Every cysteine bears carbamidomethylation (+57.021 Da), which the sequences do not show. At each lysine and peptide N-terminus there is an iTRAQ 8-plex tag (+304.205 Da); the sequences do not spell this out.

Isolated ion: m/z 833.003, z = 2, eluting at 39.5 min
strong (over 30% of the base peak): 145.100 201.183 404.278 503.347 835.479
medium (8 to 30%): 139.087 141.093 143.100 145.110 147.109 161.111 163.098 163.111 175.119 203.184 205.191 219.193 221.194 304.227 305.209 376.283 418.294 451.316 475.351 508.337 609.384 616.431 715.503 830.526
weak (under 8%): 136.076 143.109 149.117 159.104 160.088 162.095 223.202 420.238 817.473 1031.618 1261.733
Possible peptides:
1. VVIVDPETGK: 0.99
Modifications: only the fixed ones | Calculated monoisotopic mass: 1663.9970 Da | Cleavages seen: 8 of 9 | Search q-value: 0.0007 | Organism: Homo sapiens | Precursor neutral mass: 1663.991 Da
Matched peaks:
| m/z | ion |
|---|---|
| 305.209 | cleaved tag |
| 376.283 | a1 |
| 404.278 | b1 |
| 451.316 | y1 |
| 475.351 | a2 |
| 503.347 | b2 |
| 508.337 | y2 |
| 609.384 | y3 |
| 616.431 | b3 |
| 715.503 | b4 |
| 817.473 | y5-H2O |
| 830.526 | b5 |
| 835.479 | y5 |
| 1261.733 | y9 |

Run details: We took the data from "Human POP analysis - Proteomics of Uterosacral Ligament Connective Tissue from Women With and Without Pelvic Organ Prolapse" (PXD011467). The sample material stems from Homo sapiens. Experimental condition: material: uterosacral ligament connective tissue. Enzyme: trypsin. Mass spectrometer used: Q Exactive.